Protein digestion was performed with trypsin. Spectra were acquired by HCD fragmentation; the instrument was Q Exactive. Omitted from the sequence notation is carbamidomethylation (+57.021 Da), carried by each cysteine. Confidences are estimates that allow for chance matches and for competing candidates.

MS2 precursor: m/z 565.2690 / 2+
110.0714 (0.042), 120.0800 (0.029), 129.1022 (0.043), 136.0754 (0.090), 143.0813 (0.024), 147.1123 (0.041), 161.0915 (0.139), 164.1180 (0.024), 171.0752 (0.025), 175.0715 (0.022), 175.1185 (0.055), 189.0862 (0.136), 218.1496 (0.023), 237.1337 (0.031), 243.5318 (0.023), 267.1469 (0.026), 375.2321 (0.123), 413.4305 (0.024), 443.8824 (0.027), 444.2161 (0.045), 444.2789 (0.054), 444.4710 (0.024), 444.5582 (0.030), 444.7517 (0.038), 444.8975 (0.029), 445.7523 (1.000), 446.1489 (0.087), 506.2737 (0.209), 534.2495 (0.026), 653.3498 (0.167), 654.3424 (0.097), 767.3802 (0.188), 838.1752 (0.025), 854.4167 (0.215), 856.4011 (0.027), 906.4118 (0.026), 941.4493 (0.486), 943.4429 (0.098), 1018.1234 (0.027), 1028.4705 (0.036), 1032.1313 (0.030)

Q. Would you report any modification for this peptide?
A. None to report.

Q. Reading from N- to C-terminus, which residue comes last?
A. Arginine, symbol R.

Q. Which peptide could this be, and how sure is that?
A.
#1 TSSSNFMSIR - firm, 99%

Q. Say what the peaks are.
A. y8+ (941.45); y7+ (854.42); y4+ (506.27); y6+ (767.38); y5+ (653.35); a2+ (161.09); b2+ (189.09); y3+ (375.23); y1+ (175.12); y9+ (1028.47); immonium F (120.08); b2-H2O+ (171.08); internal SS (175.07)

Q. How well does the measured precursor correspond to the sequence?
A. theoretical_mz=565.2690; error=+0.1 ppm.

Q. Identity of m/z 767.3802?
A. The annotation at m/z 767.3802 is y6+, which stands for the last 6 residues (NFMSIR), charge 1+.

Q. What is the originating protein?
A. Scavenger receptor cysteine-rich domain-containing protein DMBT1 (DMBT1, Q9UGM3), residues 2089 to 2098.